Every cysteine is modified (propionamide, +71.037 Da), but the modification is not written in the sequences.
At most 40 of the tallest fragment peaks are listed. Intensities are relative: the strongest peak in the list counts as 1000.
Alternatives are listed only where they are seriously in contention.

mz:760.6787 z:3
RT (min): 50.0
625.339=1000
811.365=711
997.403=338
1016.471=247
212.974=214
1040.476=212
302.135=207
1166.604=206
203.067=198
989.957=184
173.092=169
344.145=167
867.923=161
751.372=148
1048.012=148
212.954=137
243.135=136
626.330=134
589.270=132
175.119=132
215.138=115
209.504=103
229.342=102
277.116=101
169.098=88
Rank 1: SDVEDLPAFEHGGGEDPGPGAAR
Chance of being right: 0.90
Molecular formula: C96H142N28O37
Theoretical neutral mass: 2279.0091 Da
Organism: Bos taurus
Stretches of unproven order: S1-D2, E4-D5, P7-E10, G12-D16, P17-A22
Ion assignments:
| m/z | ion |
|---|---|
| 169.098 | internal-PA |
| 175.119 | y1 |
| 203.067 | b2 |
| 277.116 | internal-FE |
| 302.135 | b3 |
| 344.145 | internal-DVE |
| 589.270 | y13^2 |
| 625.339 | y7 |
| 811.365 | y17^2 |
| 867.923 | y18^2 |
| 989.957 | y20^2 |
| 1040.476 | y12 |

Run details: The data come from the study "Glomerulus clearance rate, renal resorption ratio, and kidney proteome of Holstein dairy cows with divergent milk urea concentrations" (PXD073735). The sample analysed here came from Bos taurus. The sample: strain: German Holstein; material: kidney cortex and medulla; medium: total mixed ration, 15% crude protein. For digestion, trypsin was used. Tandem mass spectra were obtained on Q Exactive HF.